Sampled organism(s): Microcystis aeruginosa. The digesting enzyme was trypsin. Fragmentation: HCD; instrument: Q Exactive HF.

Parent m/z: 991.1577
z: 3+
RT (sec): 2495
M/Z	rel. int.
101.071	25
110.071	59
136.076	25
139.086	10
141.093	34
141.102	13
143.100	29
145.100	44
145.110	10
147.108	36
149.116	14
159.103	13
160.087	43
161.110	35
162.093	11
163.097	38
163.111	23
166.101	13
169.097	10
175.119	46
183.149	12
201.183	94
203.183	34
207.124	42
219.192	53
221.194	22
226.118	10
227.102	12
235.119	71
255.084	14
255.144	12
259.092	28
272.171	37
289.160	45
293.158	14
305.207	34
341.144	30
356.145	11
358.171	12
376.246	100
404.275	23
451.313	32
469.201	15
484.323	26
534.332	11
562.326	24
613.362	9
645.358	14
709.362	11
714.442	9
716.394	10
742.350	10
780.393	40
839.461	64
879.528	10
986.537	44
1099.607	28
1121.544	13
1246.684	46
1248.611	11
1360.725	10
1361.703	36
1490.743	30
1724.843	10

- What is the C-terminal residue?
  R, that is, arginine.

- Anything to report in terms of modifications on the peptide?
  Yes (an iTRAQ 8-plex tag on the N-terminus and oxidation on M3).

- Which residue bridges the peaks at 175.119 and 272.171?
  The peaks are 97.052 apart, matching proline (P) with residue mass 97.053.

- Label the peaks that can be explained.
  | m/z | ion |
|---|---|
| 175.119 | y1 +R |
| 272.171 | y2 +P |
| 484.323 | y4 +VL |
| 613.362 | y5 +E |
| 839.461 | y7 +PE |
| 986.537 | y8 +F |
| 1099.607 | y9 +I |
| 1246.684 | y10 +F |
| 1360.725 | y11 +N |
| 376.246 | b1 +[iTRAQ8plex]-A |
| 562.326 | b2 +W |
| 709.362 | b3 +M[Oxidation] |
| 780.393 | b4 +A |
| 1248.611 | b8 |
| 255.144 | y2-NH3 |
| 534.332 | a2 |
| 341.144 | internal PQD |
| 356.145 | internal PEE |
| 469.201 | internal PQDQ |
| 101.071 | Imm-Q |
| 110.071 | Imm-H |

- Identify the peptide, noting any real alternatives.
  1) [iTRAQ8plex]-AWM[Oxidation]APQDQPHENFIFPEEVLPR (99%)

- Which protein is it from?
  Photosystem II D2 protein (psbD1, B0JR69), residues 326 to 347.

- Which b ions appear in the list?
  b1, b2, b3, b4 and b8.

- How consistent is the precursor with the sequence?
  Against the calculated m/z of 991.1620, the error is -4.3 ppm.

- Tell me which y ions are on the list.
  y1, y2, y4, y5, y7, y8, y9, y10 and y11.